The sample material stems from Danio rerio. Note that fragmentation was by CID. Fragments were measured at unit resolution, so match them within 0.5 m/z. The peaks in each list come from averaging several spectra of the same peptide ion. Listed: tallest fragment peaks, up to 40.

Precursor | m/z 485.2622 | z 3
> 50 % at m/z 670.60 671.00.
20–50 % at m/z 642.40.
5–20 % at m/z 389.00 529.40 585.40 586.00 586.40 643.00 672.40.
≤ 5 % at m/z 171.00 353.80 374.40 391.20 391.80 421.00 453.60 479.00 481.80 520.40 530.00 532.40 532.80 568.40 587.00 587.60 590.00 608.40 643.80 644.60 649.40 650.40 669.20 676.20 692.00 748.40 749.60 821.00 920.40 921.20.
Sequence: IGILHGDVEEMLK
Confidence in the match: 99%
Order not fixed by the main ion series: G6-D7, M11-K13
Labelled peaks: y(12)^2 (671.00) | y(11)^2 (642.40) | y(10)^2 (586.00) | y(9)^2 (529.40) | y(8) (920.40) | y(5) (649.40) | y(6) (748.40) | b(2) (171.00) | b(10)^2 (532.40) | y(3) (391.20) | b(7)^2 (353.80)